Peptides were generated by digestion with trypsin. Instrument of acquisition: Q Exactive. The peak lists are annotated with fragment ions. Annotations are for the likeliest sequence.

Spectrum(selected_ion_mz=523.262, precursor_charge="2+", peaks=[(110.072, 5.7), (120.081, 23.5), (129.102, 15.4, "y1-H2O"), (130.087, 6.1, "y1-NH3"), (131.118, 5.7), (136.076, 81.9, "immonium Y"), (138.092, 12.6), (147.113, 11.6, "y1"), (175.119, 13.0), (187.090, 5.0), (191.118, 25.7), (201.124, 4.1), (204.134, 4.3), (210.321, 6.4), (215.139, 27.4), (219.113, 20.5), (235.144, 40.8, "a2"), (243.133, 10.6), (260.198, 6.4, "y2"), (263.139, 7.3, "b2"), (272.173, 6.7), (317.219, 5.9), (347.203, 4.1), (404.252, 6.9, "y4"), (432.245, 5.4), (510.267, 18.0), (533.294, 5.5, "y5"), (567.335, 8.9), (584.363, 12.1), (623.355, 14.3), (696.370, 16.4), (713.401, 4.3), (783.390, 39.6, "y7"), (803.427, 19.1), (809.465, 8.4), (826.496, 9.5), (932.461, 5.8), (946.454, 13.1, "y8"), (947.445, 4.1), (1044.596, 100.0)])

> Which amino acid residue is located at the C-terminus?
The residue is lysine (K).

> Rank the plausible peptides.
1. VYSYEGSLK [almost certain, 99%]

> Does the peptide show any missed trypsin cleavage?
Count: 0.

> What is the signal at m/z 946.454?
m/z 946.454, ion y8, the last 8 residues (YSYEGSLK), charge 1+.

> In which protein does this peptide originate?
Probable enoyl-CoA hydratase (fadB, P94549), residues 217 to 225.

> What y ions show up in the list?
y1, y2, y4, y5, y7 and y8.